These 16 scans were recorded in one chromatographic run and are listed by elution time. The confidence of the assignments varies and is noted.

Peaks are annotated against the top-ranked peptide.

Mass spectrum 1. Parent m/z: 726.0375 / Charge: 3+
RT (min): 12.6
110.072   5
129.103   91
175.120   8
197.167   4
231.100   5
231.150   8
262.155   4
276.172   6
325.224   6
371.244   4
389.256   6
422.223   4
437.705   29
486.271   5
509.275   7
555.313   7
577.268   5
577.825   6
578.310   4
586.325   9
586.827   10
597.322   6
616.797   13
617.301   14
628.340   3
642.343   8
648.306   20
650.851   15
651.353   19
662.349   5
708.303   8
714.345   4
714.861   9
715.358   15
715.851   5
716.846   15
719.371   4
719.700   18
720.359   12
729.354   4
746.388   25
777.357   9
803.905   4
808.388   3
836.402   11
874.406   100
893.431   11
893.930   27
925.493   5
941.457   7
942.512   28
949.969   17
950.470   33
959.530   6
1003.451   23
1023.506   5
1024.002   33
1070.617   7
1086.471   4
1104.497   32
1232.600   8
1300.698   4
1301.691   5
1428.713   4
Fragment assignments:
175.120,y1
231.100,int. TE
262.155,y2
276.172,b2
325.224,int. PVK
371.244,b3-H2O
389.256,b3
422.223,b8 2+
437.705,y8 2+
486.271,b4-NH3
555.313,int. PVKTE
577.268,y5
577.825,b11-NH3 2+
586.325,b11 2+
586.827,b11 2+ isotope
616.797,y11 2+
617.301,y11 2+ isotope
642.343,b12-NH3 2+
648.306,y6
650.851,b12 2+
651.353,b12 2+ isotope
714.861,y13 2+
715.358,y13 2+ isotope
719.371,prec-H2O 3+
719.700,prec-NH3 3+
729.354,b7-NH3
746.388,b7
777.357,y7
836.402,y16 2+
874.406,y8
893.431,y17 2+
893.930,y17 2+ isotope
925.493,b9-NH3
941.457,y18-NH3 2+
942.512,b9
949.969,y18 2+
950.470,y18 2+ isotope
1003.451,y9
1023.506,y19 2+
1024.002,y19 2+ isotope
1070.617,b10
1086.471,y10-H2O
1104.497,y10
1232.600,y11
1300.698,b12
1301.691,b12 isotope
1428.713,y13
Proposed peptide: KFLNGGEPVKTEPEANNSSR via the M+2 peak 0.99
Elemental formula: C92H148N28O33
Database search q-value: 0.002
Protein's organism: Nitratidesulfovibrio vulgaris
Neutral mass: 2175.091 Da (M+2 peak)

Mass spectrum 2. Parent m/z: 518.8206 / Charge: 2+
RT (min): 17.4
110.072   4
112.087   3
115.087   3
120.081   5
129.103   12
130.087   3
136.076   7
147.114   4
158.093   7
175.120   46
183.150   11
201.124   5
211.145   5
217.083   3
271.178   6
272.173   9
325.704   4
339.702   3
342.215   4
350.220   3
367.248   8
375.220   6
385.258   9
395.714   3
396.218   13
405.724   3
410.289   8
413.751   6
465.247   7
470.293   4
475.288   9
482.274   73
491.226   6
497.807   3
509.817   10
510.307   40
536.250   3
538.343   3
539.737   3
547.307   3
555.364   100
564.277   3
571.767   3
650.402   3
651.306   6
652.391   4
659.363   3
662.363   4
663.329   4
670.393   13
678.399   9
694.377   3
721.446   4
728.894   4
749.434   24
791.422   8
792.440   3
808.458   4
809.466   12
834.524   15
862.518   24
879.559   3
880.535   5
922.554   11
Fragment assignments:
112.087,R-NH3 immonium
158.093,y1-NH3
175.120,y1
183.150,a2
211.145,b2
271.178,y2-NH3
339.702,b6 2+
342.215,y3-NH3
350.220,b3-NH3
367.248,b3
375.220,b7 2+
413.751,y7 2+
465.247,b4-NH3
470.293,y8 2+
482.274,b4
509.817,prec-H2O 2+
510.307,prec-NH3 2+
538.343,y5-NH3
555.364,y5
650.402,a6
670.393,y6
678.399,b6
749.434,b7
809.466,y7-NH3
834.524,a8
862.518,b8
922.554,y8-NH3
Proposed peptide: PLRDPVALR 0.99
Elemental formula: C46H81N15O12
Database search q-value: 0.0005
Protein's organism: Nitratidesulfovibrio vulgaris
Neutral mass: 1035.627 Da

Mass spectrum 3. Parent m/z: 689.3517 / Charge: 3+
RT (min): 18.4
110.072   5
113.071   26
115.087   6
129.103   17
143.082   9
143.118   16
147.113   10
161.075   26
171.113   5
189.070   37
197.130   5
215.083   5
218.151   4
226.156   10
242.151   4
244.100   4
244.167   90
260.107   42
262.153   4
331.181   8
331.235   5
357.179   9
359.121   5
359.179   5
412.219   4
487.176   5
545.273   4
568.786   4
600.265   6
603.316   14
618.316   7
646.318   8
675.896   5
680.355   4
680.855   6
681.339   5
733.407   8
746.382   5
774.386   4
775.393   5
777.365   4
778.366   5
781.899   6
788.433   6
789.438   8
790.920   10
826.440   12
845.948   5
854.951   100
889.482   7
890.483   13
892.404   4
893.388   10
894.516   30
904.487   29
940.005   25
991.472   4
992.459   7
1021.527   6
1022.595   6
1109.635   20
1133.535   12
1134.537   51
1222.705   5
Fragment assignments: -
Proposed peptide: not identified
Neutral mass: 2065.033 Da

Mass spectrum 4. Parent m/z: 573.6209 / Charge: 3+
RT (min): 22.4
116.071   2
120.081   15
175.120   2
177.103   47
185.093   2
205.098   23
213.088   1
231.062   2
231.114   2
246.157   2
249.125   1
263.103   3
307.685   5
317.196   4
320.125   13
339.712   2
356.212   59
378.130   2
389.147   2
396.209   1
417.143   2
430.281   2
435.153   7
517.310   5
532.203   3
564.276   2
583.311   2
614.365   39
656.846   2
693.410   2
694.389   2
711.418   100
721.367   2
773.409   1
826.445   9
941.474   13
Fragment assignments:
120.081,F immonium
175.120,y1
249.125,a2
339.712,y5 2+
583.311,y10 2+
656.846,y11 2+
721.367,y12 2+
Proposed peptide: EFEFSTSPDLPHRR via the M+1 peak 0.85
Elemental formula: C76H112N22O24
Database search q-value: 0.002
Protein's organism: Nitratidesulfovibrio vulgaris
Neutral mass: 1717.841 Da (M+1 peak)

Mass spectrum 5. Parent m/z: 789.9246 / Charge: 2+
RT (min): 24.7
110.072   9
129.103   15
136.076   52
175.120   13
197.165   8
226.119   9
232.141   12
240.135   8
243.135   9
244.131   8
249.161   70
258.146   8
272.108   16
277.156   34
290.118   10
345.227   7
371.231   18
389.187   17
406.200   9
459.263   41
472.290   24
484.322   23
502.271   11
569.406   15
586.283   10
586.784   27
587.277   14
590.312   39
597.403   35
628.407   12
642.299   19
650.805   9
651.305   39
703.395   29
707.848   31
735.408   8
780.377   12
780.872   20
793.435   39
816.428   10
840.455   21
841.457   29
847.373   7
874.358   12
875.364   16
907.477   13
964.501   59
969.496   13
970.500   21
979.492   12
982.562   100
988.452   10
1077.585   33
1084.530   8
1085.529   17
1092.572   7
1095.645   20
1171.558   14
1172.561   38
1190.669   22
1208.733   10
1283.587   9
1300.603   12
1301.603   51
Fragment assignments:
110.072,H immonium
175.120,y1
272.108,b3-H2O
290.118,b3
389.187,b4
472.290,y4
502.271,b5
793.435,y7
907.477,y8
964.501,y9
970.500,b10
1077.585,y10
1190.669,y11
Proposed peptide: GTMVLLGNPSHPSLR 0.99
Elemental formula: C68H115N21O20S
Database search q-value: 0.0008
Protein's organism: Nitratidesulfovibrio vulgaris
Neutral mass: 1577.835 Da

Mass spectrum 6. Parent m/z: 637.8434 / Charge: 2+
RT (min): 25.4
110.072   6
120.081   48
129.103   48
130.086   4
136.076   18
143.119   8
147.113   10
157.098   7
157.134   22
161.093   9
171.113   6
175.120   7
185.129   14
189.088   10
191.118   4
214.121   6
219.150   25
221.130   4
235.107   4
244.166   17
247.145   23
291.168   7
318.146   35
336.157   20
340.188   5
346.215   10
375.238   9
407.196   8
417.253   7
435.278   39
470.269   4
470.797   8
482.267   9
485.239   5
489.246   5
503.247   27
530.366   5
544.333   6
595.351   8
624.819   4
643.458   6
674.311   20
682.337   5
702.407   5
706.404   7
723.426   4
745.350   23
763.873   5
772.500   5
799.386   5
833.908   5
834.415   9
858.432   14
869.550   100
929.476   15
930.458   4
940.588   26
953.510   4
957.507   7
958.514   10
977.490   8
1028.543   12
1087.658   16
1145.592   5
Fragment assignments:
120.081,F immonium
129.103,y1-H2O
130.086,y1-NH3
147.113,y1
219.150,a2
247.145,b2
291.168,y3
346.215,b3
417.253,b4
485.239,y5-H2O
503.247,y5
674.311,y7
745.350,y8
858.432,y9
929.476,y10
1028.543,y11
Proposed peptide: FVVALAGNPN[+0.9840]SGK 0.95
Elemental formula: C57H91N15O18
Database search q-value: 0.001
Protein's organism: Nitratidesulfovibrio vulgaris
Neutral mass: 1273.672 Da

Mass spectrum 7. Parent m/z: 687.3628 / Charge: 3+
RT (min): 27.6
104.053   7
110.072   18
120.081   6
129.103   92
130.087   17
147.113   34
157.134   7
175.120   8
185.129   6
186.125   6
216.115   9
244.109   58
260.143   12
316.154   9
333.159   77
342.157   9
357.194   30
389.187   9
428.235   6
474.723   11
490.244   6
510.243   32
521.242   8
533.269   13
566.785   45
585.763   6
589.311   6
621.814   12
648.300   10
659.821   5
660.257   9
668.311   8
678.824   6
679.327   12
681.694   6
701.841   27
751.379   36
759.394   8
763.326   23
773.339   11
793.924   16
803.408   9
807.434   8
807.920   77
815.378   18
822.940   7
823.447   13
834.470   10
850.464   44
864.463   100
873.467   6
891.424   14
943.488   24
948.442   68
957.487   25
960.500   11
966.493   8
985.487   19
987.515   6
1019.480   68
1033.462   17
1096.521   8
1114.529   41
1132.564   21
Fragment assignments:
175.120,y1
316.154,b3
490.244,y3
589.311,y4
681.694,prec-NH3 3+
759.394,y12 2+
823.447,y13 2+
864.463,y14-NH3 2+
943.488,b16 2+
960.500,y7
987.515,b9
Proposed peptide: SDIVKLDN[+0.9840]TINEKVWER 0.60
Neutral mass: 2059.067 Da

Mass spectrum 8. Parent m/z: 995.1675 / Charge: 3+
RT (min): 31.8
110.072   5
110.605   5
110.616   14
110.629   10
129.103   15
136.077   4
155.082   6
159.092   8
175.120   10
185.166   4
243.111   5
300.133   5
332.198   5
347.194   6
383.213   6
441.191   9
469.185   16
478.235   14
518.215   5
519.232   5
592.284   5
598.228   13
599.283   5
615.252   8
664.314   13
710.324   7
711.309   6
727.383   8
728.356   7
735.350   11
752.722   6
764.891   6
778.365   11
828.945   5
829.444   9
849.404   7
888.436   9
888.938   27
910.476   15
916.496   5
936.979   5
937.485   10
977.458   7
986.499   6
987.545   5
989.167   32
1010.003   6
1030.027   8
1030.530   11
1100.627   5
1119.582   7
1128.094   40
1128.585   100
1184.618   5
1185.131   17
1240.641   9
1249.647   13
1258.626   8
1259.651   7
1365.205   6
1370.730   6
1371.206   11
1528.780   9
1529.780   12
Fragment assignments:
110.072,H immonium
136.077,Y immonium
159.092,W immonium
175.120,y1
243.111,b2
300.133,b3
383.213,y3
469.185,b4-NH3
598.228,b5-NH3
599.283,int. PVWTD
615.252,b5
710.324,b6-H2O
711.309,b6-NH3
727.383,int. PVWTDK
764.891,y13 2+
828.945,y14 2+
829.444,y14 2+ isotope
916.496,y7
936.979,y16 2+
937.485,y16 2+ isotope
987.545,y8
989.167,prec-NH3 3+
1030.027,y17 2+
1030.530,y17 2+ isotope
1100.627,y9
1119.582,y19-NH3 2+
1128.094,y19 2+
1184.618,y20 2+
1240.641,y21-NH3 2+
1528.780,y13
1529.780,y13 isotope
Proposed peptide: QNGWEIPVWTDKPESDIAYEKLAHR via the M+1 peak 0.99
Elemental formula: C135H200N36O41
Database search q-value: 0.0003
Protein's organism: Nitratidesulfovibrio vulgaris
Neutral mass: 2982.481 Da (M+1 peak)

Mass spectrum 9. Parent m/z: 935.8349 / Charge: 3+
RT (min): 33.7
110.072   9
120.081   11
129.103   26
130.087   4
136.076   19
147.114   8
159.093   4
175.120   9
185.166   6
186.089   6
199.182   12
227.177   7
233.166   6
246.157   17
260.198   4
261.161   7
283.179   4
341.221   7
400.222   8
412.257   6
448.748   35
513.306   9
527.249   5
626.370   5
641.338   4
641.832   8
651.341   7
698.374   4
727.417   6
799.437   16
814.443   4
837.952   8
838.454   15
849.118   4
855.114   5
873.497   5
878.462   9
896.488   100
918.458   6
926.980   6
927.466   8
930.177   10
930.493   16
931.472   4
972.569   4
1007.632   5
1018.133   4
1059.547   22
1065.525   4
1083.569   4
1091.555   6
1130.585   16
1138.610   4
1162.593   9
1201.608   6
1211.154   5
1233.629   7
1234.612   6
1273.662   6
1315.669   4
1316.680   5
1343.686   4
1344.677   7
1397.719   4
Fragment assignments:
136.076,Y immonium
175.120,y1
186.089,int. NA
199.182,a2
227.177,b2
246.157,y2
283.179,int. PGK
341.221,b3
400.222,y7 2+
412.257,b4
448.748,y8 2+
513.306,b5
626.370,int. PGKLVM
651.341,int. PPLEVD
799.437,y7
837.952,b16 2+
838.454,b16 2+ isotope
896.488,y8
1007.632,b10
1059.547,y9
1130.585,y10
1315.669,y12
1316.680,y12 isotope
Proposed peptide: LINATPGKLVMTSYNAAYPPLEVDAR via the M+1 peak 0.99
Elemental formula: C126H202N32O38S
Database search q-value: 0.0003
Protein's organism: Nitratidesulfovibrio vulgaris
Neutral mass: 2804.483 Da (M+1 peak)

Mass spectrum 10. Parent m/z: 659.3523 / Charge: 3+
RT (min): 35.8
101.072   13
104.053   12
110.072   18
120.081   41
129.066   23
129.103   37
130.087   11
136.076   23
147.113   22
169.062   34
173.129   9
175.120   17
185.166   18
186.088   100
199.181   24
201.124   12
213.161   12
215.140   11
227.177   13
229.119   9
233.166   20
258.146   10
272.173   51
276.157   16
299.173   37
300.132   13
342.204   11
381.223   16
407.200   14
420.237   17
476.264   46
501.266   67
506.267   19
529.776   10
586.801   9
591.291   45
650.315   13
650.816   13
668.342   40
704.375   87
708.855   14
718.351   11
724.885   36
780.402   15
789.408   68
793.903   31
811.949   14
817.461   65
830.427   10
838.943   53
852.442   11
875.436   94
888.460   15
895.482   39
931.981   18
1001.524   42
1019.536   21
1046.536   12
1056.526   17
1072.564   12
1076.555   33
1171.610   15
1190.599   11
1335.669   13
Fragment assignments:
101.072,Q immonium
104.053,M immonium
120.081,F immonium
129.103,y1-H2O
130.087,y1-NH3
147.113,y1
169.062,b2-NH3
186.088,b2
258.146,y2-H2O
276.157,y2
299.173,b3
342.204,int. LVE
407.200,y3
506.267,y4
668.342,y12 2+
718.351,y6
724.885,y13 2+
780.402,y14-H2O 2+
789.408,y14 2+
830.427,y15-NH3 2+
838.943,y15 2+
895.482,y16 2+
1335.669,y12
Proposed peptide: GQLVEIGGSFRIPDVMEK via the M+1 peak 0.99
Elemental formula: C87H143N23O27S
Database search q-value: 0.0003
Protein's organism: Nitratidesulfovibrio vulgaris
Neutral mass: 1975.035 Da (M+1 peak)

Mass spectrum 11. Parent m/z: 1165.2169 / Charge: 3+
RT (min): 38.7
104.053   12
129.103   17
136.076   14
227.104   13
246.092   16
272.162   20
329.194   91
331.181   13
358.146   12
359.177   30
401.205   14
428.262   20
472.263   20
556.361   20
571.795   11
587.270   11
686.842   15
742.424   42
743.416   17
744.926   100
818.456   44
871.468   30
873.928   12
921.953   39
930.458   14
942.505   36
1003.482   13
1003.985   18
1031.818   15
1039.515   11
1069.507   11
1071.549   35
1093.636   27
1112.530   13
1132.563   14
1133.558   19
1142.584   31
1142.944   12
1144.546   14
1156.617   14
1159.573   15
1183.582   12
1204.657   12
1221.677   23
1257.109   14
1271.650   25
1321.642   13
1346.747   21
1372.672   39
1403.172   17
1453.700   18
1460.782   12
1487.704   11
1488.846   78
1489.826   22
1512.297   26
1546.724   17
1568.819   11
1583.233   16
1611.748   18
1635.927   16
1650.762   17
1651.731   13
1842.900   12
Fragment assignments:
104.053,M immonium
136.076,Y immonium
227.104,int. PE
272.162,b3
329.194,y3
358.146,int. PEM
401.205,b4
428.262,y4
556.361,y5
571.795,y11 2+
587.270,b6
686.842,y13 2+
742.424,y7
871.468,y8
921.953,y17 2+
942.505,y9
1003.482,y18 2+
1003.985,y18 2+ isotope
1071.549,y10
1142.584,y11
1183.582,y21 2+
1257.109,y22 2+
1321.642,y23 2+
1372.672,y13
1403.172,y24 2+
1453.700,y25 2+
1546.724,y27 2+
1650.762,b14
1842.900,y17
Proposed peptide: SAIEGETYEFTKMYPEMITEAEAEGEKVPGR via the M+1 peak 0.99
Elemental formula: C152H234N36O54S2
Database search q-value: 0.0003
Protein's organism: Nitratidesulfovibrio vulgaris
Neutral mass: 3492.629 Da (M+1 peak)

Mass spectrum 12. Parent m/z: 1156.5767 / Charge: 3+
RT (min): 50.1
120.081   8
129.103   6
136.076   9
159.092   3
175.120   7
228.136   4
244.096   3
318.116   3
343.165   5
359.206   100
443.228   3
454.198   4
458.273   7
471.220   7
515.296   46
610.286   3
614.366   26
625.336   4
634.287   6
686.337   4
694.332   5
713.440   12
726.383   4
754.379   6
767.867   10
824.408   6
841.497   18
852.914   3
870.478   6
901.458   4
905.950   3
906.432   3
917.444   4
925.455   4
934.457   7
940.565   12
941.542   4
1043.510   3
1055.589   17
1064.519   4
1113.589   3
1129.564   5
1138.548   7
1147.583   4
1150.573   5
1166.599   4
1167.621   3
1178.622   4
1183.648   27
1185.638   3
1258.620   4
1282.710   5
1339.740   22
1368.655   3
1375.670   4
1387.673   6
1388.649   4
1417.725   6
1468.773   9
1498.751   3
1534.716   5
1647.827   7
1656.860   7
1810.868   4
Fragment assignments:
120.081,F immonium
136.076,Y immonium
175.120,y1
228.136,int. NI
244.096,b3
318.116,int. GME
343.165,int. VQD
359.206,y3
443.228,a5
454.198,b5-NH3
458.273,y4
471.220,b5
515.296,y5
614.366,y6
625.336,int. PREIE
634.287,b6
694.332,b12 2+
713.440,y7
726.383,y14-NH3 2+
754.379,int. PREIEE
767.867,b13 2+
824.408,b14 2+
841.497,y8
901.458,y17-H2O 2+
905.950,b15 2+
925.455,b16-H2O 2+
934.457,b16 2+
940.565,y9
1055.589,y10
1129.564,b10
1150.573,prec-NH3 3+
1166.599,y11-NH3
1183.648,y11
1258.620,b11
1282.710,y12
1339.740,y13
1368.655,b24-H2O 2+
1387.673,b12
1468.773,y14
1498.751,y26 2+
1534.716,b13
1647.827,b14
1656.860,y16
1810.868,b15
Proposed peptide: GGENIYPREIEEFLYGMEGVQDVQVVGVPSR via the M+1 peak 0.99
Elemental formula: C153H236N40O50S
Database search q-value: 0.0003
Protein's organism: Nitratidesulfovibrio vulgaris
Neutral mass: 3466.708 Da (M+1 peak)

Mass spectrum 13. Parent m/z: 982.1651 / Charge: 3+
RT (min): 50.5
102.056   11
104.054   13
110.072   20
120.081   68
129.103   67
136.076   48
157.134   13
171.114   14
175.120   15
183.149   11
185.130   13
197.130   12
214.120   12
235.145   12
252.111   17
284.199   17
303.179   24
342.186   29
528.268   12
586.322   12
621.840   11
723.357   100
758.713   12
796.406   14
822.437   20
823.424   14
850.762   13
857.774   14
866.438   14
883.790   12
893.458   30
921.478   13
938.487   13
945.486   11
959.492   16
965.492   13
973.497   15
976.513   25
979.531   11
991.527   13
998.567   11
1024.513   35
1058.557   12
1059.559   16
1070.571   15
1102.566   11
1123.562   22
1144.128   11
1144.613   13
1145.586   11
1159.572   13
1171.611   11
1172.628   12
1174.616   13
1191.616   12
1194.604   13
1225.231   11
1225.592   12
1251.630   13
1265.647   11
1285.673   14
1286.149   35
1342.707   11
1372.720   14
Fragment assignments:
102.056,E immonium
104.054,M immonium
110.072,H immonium
120.081,F immonium
136.076,Y immonium
157.134,int. LA-CO
171.114,int. VA
175.120,y1
185.130,int. LA
197.130,int. VP
284.199,int. VLA
303.179,y2
342.186,b3
528.268,b4
723.357,y6
822.437,y7
893.458,y8
959.492,b8
1024.513,y9
1058.557,b9
1059.559,b9 isotope
1123.562,y10
1171.611,b10
1194.604,y11
1251.630,y12
Proposed peptide: MPIWVANFVLAEYGTGAVMAVPAHDQR via the M+1 peak 0.95
Elemental formula: C134H203N35O36S2
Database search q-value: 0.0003
Protein's organism: Nitratidesulfovibrio vulgaris
Neutral mass: 2943.473 Da (M+1 peak)

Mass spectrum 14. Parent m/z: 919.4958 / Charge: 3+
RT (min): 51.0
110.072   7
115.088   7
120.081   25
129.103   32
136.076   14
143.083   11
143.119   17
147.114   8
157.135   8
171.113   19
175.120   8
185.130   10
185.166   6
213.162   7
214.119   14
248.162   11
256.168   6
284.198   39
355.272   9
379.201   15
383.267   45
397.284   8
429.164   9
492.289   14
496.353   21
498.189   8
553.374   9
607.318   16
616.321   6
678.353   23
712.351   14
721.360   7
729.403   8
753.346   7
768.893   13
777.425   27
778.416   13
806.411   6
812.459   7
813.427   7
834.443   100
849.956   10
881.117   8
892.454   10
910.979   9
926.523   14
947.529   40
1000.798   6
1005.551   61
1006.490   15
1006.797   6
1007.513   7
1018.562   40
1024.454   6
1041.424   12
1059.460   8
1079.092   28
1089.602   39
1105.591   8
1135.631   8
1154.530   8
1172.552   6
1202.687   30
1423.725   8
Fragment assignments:
115.088,int. AA-CO
129.103,y1-H2O
143.083,int. AA
143.119,a2
147.114,y1
157.135,int. IA-CO
171.113,b2
185.130,int. IA
185.166,int. VL-CO
213.162,int. VL
248.162,y2
256.168,int. IAA
284.198,b3
355.272,a4
379.201,y3
383.267,b4
429.164,int. PDTD
492.289,y4
496.353,b5
553.374,b6
607.318,y5
678.353,y6
777.425,y7
834.443,y8
926.523,b9
947.529,y9
1005.551,b10-H2O
1018.562,y10
1089.602,y11
1202.687,y12
Proposed peptide: AVLVLGQMNPDTDSIIAAIGVADLMTK 0.75
Neutral mass: 2755.466 Da

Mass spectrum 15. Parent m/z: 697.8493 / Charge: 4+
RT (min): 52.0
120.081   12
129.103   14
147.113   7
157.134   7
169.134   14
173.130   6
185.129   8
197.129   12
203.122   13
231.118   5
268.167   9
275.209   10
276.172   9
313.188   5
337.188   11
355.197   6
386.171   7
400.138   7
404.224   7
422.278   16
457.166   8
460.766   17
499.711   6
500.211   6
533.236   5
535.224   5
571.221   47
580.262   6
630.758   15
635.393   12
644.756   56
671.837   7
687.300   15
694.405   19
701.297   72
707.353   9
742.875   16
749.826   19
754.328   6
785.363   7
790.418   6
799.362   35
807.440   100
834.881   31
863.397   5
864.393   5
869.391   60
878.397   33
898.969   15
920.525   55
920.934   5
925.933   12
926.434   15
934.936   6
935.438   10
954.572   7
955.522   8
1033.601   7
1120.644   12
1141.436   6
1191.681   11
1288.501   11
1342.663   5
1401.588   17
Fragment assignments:
120.081,F immonium
129.103,y1-H2O
147.113,y1
203.122,a2
231.118,b2
268.167,int. PVA
275.209,y2
355.197,int. PVAS
386.171,int. GDNV
404.224,y7 2+
422.278,y3
460.766,y8 2+
635.393,y5
694.405,y13 2+
790.418,y7-NH3
807.440,y7
920.525,y8
1033.601,y9
1120.644,y10
1141.436,b10
1191.681,y11
1288.501,b11
1401.588,b12
Proposed peptide: MVGFNPDNIDFIPVASLLGDNVFKK plus a calcium ion in place of two protons (+37.947 Da), site not determined 0.90
Protein's organism: Methanococcus maripaludis
Neutral mass: 2787.368 Da

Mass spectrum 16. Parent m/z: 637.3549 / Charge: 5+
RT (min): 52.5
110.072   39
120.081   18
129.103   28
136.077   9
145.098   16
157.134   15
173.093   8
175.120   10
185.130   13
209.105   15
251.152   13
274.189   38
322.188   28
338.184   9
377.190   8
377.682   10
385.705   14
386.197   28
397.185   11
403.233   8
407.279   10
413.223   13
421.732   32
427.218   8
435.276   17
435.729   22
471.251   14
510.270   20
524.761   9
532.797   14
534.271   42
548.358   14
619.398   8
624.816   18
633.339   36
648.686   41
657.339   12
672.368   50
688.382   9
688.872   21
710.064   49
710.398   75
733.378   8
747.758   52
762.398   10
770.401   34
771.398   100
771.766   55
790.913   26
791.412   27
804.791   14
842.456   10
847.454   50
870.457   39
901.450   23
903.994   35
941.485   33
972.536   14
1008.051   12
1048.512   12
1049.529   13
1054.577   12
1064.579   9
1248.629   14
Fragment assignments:
110.072,H immonium
120.081,F immonium
145.098,a2
157.134,int. AI-CO
173.093,b2
175.120,y1
185.130,int. AI
209.105,int. AH
251.152,int. HL
274.189,y2
322.188,int. LAH
338.184,int. SHL
377.190,b7-H2O 2+
377.682,b7-NH3 2+
385.705,y6 2+
386.197,b7 2+
397.185,b4
403.233,y3
427.218,b8-NH3 2+
435.276,int. ILAH
435.729,b8 2+
471.251,b9 2+
510.270,b5
524.761,y8 2+
534.271,y4
624.816,y10 2+
633.339,y5
648.686,y16 3+
657.339,b6
672.368,y17 3+
688.382,b13 2+
688.872,y11 2+
710.064,y18 3+
710.398,y18 3+ isotope
747.758,y19 3+
762.398,y12 2+
770.401,y6
771.398,y6 isotope
790.913,y13 2+
791.412,y13 2+ isotope
804.791,b22 3+
842.456,a8
847.454,y14 2+
870.457,b8
901.450,y7
903.994,y15 2+
941.485,b9
972.536,y16 2+
1008.051,y17 2+
1048.512,y8
1054.577,b10
1064.579,y18 2+
1248.629,y10
Proposed peptide: TASHLFNVAILAHIIGFKSLFMHVMEVR via the M+1 peak 0.99
Elemental formula: C148H233N39O35S2
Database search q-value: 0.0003
Protein's organism: Nitratidesulfovibrio vulgaris
Neutral mass: 3181.738 Da (M+1 peak)

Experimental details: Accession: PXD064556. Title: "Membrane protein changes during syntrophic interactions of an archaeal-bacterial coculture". The study covers Nitratidesulfovibrio vulgaris str. Hildenborough and Methanococcus maripaludis S2. Sample details: material: whole cells; medium: CCMA medium, anaerobic, 37 °C; time: stationary phase. The sample was digested using trypsin. These are HCD spectra acquired on Orbitrap Exploris 480.